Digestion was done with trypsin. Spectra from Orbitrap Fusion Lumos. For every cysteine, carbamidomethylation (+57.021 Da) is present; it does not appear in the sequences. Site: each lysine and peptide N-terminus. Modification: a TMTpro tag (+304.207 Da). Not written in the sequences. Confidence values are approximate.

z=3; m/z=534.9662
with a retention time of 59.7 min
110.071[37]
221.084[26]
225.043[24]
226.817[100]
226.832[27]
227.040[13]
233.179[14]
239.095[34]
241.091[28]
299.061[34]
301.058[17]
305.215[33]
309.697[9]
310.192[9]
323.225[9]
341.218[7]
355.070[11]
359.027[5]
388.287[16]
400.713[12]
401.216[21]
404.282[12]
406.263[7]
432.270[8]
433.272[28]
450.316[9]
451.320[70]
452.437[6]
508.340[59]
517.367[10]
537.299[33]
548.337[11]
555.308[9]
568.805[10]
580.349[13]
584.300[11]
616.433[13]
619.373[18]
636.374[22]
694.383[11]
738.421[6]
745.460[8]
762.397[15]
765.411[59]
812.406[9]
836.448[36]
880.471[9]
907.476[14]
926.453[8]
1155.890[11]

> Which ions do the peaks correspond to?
[(451.320, "y1 +K"), (508.340, "y2 +G"), (406.263, "b1 +T"), (537.299, "b2 +M"), (636.374, "b3 +V"), (765.411, "b4 +E"), (836.448, "b5 +A"), (619.373, "y3-NH3"), (310.192, "y3-NH3++"), (305.215, "whole tag")]

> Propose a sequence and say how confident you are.
TMVEAMQGK
Estimated confidence: 0.99